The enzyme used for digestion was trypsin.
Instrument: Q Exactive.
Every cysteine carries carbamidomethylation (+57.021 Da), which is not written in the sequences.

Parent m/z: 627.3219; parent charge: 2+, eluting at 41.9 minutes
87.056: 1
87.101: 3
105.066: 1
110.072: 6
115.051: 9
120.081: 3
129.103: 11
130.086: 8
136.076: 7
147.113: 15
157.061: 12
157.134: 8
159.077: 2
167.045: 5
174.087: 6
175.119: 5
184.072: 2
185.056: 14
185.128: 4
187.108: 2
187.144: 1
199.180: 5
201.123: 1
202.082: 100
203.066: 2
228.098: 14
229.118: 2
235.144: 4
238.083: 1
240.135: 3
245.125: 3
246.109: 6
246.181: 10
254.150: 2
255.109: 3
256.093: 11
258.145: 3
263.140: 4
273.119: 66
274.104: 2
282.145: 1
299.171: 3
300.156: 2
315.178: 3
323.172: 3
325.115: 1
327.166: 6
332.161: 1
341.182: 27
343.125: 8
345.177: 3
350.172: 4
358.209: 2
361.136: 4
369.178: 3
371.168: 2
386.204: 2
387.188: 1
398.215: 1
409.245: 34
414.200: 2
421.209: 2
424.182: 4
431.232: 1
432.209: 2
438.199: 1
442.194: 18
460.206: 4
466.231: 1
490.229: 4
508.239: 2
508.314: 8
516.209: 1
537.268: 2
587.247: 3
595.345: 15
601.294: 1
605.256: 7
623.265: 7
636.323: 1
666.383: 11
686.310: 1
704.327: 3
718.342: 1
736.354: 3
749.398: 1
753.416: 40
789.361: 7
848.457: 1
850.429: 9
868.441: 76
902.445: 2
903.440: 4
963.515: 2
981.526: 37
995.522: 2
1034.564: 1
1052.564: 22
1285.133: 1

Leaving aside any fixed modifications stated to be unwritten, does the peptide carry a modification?
No, none.

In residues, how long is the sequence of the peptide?
It contains 12 residues.

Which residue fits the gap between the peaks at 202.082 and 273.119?
Difference 71.037, in line with alanine (A) (residue mass 71.037).

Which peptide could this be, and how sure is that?
SNALDSASVYVK
Confidence: firm, 99%
Runners-up: none

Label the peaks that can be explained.
b2 202.08, y8 868.44, b3 273.12, y7 753.42, y9 981.53, y3 409.25, y10 1052.56, y5 595.35, y1 147.11, internal SAS-H2O 228.10, b2-NH3 185.06, y6 666.38, b3-NH3 256.09, y1-H2O 129.10, y2 246.18, y8-H2O 850.43, internal AL-CO 157.13, y1-NH3 130.09, y4 508.31, Imm-Y 136.08, internal SAS 246.11, a2 174.09, internal VY 263.14, internal VY-CO 235.14, internal SVY 350.17, internal AL 185.13, internal DSAS 361.14, b4-NH3 369.18, b3-H2O 255.11, internal ASV-H2O 240.14, a3 245.13, internal ASV 258.15, internal SASV 345.18, internal NAL 299.17, internal ASVY 421.21, internal SA 159.08, a4 358.21, internal NALD 414.20, internal LD 229.12, b4 386.20, internal SV 187.11, b2-H2O 184.07, internal DS 203.07, y9-H2O 963.52, internal DSA 274.10, internal ALD 300.16, internal ALDS 387.19, internal LD-CO 201.12, internal SVY-H2O 332.16, Imm-N 87.06

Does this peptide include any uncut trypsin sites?
No, none.

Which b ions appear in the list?
b2, b3 and b4.

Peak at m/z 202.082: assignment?
m/z 202.082 is due to b2, that is, the first 2 residues (SN), charge 1+.